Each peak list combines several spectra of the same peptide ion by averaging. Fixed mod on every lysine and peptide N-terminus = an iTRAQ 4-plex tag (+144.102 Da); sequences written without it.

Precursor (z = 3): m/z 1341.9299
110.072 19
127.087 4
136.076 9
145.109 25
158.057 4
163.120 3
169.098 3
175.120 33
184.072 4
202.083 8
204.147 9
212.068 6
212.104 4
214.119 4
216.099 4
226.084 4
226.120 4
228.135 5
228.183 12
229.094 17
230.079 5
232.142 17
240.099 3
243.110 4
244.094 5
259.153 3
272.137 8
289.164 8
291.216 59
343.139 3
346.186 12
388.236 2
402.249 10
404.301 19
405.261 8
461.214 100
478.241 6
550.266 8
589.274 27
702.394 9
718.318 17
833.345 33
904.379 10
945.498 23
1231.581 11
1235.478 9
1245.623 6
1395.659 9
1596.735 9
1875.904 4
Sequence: SNDQEDATDDVVENSRDDNNSLSNSVDNQSNVLNR, probability 0.90
Modified residues: only the fixed ones
Explained intensity: 64%
Cleavages seen: 14 of 34
Stretches of unproven order: T8-D10, V11-E13, N14-N24, S25-Q29, S30-V32
Peak identities:
145.109 → cleaved tag
175.120 → y(1)
184.072 → int NS-H2O
202.083 → int NS
204.147 → a(1)
214.119 → int NV
216.099 → int QS
228.135 → int LN
229.094 → int NN
230.079 → int ND
232.142 → b(1)
243.110 → int NQ
244.094 → int DQ
272.137 → y(2)-NH3
289.164 → y(2)
346.186 → b(2)
402.249 → y(3)
461.214 → b(3)
589.274 → b(4)
702.394 → y(6)
718.318 → b(5)
833.345 → b(6)
904.379 → b(7)
1231.581 → y(22)^2
1235.478 → b(10)
1245.623 → y(11)

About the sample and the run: Taxon: Plasmodium falciparum. Spectra were acquired by HCD fragmentation.